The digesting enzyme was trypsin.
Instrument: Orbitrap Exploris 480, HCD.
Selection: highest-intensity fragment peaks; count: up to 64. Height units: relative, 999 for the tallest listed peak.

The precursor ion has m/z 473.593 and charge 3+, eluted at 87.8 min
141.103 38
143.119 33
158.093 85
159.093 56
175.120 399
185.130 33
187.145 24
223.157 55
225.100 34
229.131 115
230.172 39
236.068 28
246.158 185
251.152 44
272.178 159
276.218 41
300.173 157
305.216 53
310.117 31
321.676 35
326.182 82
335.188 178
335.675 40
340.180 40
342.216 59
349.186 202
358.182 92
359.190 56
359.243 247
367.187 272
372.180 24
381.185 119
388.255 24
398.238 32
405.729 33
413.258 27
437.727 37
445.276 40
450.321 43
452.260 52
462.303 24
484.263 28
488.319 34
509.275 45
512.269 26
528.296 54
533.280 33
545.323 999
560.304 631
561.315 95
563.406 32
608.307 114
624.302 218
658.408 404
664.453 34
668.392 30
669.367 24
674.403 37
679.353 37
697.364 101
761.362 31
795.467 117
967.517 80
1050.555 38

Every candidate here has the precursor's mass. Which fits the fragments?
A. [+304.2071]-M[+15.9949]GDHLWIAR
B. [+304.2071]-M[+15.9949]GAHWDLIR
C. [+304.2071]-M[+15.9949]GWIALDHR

Option: A; peptide: [+304.2071]-M[+15.9949]GDHLWIAR.

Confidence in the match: almost certain, 99%
Labelled peaks:
y1-NH3: 158.093
Imm-W: 159.093
y1: 175.120
internal IA: 185.130
internal HL-CO: 223.157
y2-NH3: 229.131
y2: 246.158
internal HL: 251.152
internal LW-CO: 272.178
internal LW: 300.173
whole tag: 305.216
internal GDH: 310.117
y3-NH3: 342.216
y3: 359.243
b4-H2O 2+: 372.180
b4 2+: 381.185
y6 2+: 398.238
internal LWI: 413.258
b5 2+: 437.727
b2-CH4SO: 445.276
precursor-CH4SO 3+: 452.260
y8 2+: 484.263
b2: 509.275
y4-NH3: 528.296
y4: 545.323
b3-CH4SO: 560.304
b3: 624.302
y5: 658.408
b4-CH4SO: 697.364
b4: 761.362
y6: 795.467
y8: 967.517